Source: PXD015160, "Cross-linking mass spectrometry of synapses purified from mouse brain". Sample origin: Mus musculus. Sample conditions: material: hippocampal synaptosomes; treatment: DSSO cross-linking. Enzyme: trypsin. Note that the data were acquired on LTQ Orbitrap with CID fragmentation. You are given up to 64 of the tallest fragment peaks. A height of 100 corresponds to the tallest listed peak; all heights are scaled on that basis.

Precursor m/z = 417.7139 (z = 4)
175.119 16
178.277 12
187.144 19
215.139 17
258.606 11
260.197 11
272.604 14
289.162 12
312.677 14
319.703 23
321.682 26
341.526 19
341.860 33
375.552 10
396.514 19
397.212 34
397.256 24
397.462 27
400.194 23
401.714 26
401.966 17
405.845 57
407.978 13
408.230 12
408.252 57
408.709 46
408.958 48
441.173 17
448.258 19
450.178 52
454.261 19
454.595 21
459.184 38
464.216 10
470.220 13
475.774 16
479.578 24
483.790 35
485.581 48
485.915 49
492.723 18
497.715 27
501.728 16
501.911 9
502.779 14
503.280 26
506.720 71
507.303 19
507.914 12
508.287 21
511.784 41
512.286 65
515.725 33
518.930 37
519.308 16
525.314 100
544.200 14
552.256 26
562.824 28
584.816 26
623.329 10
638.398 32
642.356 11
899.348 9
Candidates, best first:
1. C[+57.0215]M[+15.9949]VHSAGGTLIQHLK: 99%
Elemental formula: C70H118N22O21S2; Calculated mass: 1666.8283 Da; Precursor mass error: -1.1 ppm; Share of listed intensity explained: 39%; Cleavages seen: 10 of 14; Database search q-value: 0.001; Protein: Acetoacetyl-CoA synthetase (Aacs, Q9D2R0); Order not fixed by the main ion series: C1-M2, V3-H4, G7-T9
Marked peaks:
y2+	260.197
y3+	397.256
y4+	525.314
y5+	638.398
y5++	319.703
y9++	483.790
y10++	519.308
y11++	562.824
y11+++	375.552
y13+++	454.261
b4+	544.200
b4++	272.604
b9++	459.184
b10++	515.725
b13+++	470.220
b14+++	507.914
y4-H2O+	507.303
y4-NH3+	508.287
b9-H2O+	899.348
b9-H2O++	450.178
b10-H2O++	506.720
prec-CH4SO++++	401.714
prec-CH4SO++++ isotope	401.966
y13+++ isotope	454.595